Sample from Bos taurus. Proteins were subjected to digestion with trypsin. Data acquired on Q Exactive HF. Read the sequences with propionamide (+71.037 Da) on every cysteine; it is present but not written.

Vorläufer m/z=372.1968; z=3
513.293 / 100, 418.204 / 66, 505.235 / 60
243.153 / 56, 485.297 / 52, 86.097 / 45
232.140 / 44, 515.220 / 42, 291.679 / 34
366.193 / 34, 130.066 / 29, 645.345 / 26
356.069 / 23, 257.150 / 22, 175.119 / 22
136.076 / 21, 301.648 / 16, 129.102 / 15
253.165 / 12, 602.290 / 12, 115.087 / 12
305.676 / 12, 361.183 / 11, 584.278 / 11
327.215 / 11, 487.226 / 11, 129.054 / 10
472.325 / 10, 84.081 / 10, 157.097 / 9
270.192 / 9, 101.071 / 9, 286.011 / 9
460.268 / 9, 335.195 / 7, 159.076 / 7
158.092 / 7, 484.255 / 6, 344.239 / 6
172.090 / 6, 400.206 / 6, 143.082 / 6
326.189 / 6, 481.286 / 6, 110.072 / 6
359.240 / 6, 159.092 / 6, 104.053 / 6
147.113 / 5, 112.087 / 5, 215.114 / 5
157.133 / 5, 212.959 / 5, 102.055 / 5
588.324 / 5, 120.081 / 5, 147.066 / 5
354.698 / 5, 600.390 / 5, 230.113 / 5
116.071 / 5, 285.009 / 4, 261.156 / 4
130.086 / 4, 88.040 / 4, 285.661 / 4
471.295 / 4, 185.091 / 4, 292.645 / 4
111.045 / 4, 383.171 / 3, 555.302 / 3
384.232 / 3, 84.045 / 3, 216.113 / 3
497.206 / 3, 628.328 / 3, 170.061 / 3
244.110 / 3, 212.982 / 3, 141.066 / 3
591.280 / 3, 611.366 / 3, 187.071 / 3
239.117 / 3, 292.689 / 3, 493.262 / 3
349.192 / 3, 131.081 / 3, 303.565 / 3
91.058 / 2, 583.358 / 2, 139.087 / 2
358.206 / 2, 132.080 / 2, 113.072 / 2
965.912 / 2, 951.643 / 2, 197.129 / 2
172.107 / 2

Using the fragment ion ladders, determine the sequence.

Since the precursor at m/z 372.1968 has charge 3+, its neutral mass is 1113.569 Da.

y ladder, starting at 19.018 for water plus a proton, read from the C-terminus:
y1 175.119: +156.101 = R
y2 232.140: +57.021 = G
y3 361.183: +129.043 = E
y4 418.204: +57.021 = G
y5 505.235: +87.031 = S
y6 602.290: +97.055 = P
From the final y ion to the whole peptide (MH+): 512.29 = an unresolved gap

Beginning at a proton (1.007), read the b ions from the N-terminus:
b2 270.192: +269.185 = a gap (could be L/I + R, in either order)
b3 327.215: +57.023 = G
b4 513.293: +186.078 = W

Sequence with mass gaps: (269.185 Da)GWPSGEGR.

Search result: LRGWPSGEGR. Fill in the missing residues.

Gap 269.185 -> LR (269.185)
Its calculated mass is 1113.568 Da, and the precursor gives 1113.569.

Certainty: firm
Labelled peaks: 84.045 -> immonium E-H2O, 86.097 -> immonium L/I, 102.055 -> immonium E, 112.087 -> immonium R-NH3, 157.097 -> int. PS-CO, 158.092 -> y1-NH3+, 159.076 -> int. GE-CO, 159.092 -> immonium W, 172.090 -> y3-H2O++, 175.119 -> y1+, 185.091 -> int. PS, 187.071 -> int. GE, 215.114 -> y2-NH3+, 216.113 -> int. GW-CO, 232.140 -> y2+, 244.110 -> int. GW, 253.165 -> b2-NH3+, 257.150 -> b4++, 270.192 -> b2+, 292.645 -> y6-H2O++, 301.648 -> y6++, 305.676 -> b5++, 327.215 -> b3+, 349.192 -> b6++, 361.183 -> y3+, 366.193 -> precursor-H2O+++, 400.206 -> int. RGW, 418.204 -> y4+, 485.297 -> a4+, 487.226 -> y5-H2O+, 505.235 -> y5+, 513.293 -> b4+, 584.278 -> y6-H2O+, 602.290 -> y6+